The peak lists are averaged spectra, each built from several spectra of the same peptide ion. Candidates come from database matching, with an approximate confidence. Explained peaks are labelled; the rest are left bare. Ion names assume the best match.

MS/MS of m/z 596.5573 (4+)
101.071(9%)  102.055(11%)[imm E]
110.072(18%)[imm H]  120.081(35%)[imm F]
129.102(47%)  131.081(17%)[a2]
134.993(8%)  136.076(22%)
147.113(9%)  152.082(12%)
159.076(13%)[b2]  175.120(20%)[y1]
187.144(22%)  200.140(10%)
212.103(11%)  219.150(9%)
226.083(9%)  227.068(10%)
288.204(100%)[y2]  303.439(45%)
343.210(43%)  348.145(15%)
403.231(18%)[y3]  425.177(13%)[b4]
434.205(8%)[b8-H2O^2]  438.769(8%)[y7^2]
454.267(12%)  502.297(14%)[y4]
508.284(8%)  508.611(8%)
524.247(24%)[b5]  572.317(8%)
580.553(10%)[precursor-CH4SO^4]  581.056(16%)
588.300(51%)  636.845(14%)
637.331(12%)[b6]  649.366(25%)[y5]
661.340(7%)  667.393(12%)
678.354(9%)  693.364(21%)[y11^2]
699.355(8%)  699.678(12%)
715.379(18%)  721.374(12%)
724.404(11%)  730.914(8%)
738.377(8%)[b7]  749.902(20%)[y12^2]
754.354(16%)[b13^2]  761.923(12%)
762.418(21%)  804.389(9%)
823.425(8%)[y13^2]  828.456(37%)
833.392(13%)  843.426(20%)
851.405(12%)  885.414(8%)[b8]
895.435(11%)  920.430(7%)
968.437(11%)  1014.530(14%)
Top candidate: SAEHVLTM[+15.9949]LNEHEVKFVDLR (confidence 99%)
Modifications: oxidation on M8 | Molecular formula: C104H167N29O33S | Calculated monoisotopic mass: 2382.2002 Da | Explained intensity: 39% | Backbone bonds with an ion: 13 of 19 | Protein: Glutamine synthetase (glnA, P0A9C5) | Location: 2-21 | Species: Escherichia coli | Order not fixed by the main ion series: S1-A2, E3-H4, N10-E13, V14-K15

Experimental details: Species sampled: Escherichia coli. For these spectra the fragmentation method was HCD.